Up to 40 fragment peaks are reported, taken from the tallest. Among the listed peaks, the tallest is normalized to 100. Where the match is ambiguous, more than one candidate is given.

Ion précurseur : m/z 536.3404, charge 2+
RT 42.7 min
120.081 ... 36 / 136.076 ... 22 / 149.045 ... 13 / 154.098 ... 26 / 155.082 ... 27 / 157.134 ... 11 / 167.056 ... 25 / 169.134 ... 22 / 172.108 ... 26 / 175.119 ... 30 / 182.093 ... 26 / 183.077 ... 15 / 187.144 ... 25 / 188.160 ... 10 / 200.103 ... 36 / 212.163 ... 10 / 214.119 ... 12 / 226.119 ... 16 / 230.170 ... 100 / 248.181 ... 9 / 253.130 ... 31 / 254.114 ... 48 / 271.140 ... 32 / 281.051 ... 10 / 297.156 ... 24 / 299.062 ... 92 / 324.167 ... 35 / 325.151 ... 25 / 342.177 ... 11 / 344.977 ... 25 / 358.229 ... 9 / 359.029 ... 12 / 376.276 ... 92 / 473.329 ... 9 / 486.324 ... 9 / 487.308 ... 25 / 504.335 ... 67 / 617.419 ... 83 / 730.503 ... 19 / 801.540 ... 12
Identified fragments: y1+ +K(+229.16) 376.276, y2+ +Q 504.335, y3+ +L 617.419, y4+ +I 730.503, y5+ +A 801.540, b2+ +QA 200.103, b3+ +A 271.140, b4+ +A 342.177, y2-H2O+ 486.324, y2-NH3+ 487.308, b2-H2O+ 182.093, b2-NH3+ 183.077, b3-H2O+ 253.130, b3-NH3+ 254.114, b4-H2O+ 324.167, b4-NH3+ 325.151, a2+ 172.108, int. AAA 214.119, intact tag 230.170
Call: QAAAILQK(+229.16) - firm, 99%
Modifications: a TMT 6/10/11-plex tag on K8 | Molecular formula: C45[13C]4H87N12[15N]O13 | Calculated monoisotopic mass: 1070.6651 Da | Mass error: +1.1 ppm | Intensity explained: 60% | Bonds covered: 6 of 7 | Protein: Putative hydroxypyruvate isomerase (Hyi, Q8R1F5) | Order taken from the database: Q1-A2

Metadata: Taxon: Mus musculus. Digested with trypsin. Note that the instrument was Q Exactive HF.